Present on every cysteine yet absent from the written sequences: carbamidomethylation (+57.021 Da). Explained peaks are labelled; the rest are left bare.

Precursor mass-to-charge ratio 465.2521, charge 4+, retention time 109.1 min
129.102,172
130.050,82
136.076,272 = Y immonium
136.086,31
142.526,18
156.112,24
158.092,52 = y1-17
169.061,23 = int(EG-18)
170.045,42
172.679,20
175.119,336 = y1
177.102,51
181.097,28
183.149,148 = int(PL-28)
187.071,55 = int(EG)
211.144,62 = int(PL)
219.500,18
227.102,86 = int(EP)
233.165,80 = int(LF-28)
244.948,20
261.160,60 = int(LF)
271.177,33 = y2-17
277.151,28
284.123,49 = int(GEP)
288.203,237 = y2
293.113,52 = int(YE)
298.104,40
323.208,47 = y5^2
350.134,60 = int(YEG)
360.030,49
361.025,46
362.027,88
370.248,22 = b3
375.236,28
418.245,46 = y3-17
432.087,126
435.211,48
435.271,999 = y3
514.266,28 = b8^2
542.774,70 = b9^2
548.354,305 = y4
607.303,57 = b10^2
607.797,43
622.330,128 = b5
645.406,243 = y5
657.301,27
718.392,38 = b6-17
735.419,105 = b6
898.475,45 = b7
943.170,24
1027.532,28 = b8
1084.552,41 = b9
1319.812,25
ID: KLQDHLYEGEPLFLR (confidence 0.99)
PTMs: none | Calculated mass: 1856.9785 Da | Precursor error: +0.4 ppm | Intensity explained: 78% | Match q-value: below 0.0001 | Species: Leishmania tarentolae | Precursor neutral mass: 1856.979 Da | Order not fixed by the main ion series: K1-Q3, D4-H5

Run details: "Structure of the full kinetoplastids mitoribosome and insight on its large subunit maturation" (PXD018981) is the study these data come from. The study covers Leishmania tarentolae and Trypanosoma cruzi cruzi. Proteins were proteolysed with trypsin. Acquisition details: instrument Q Exactive, fragmentation HCD.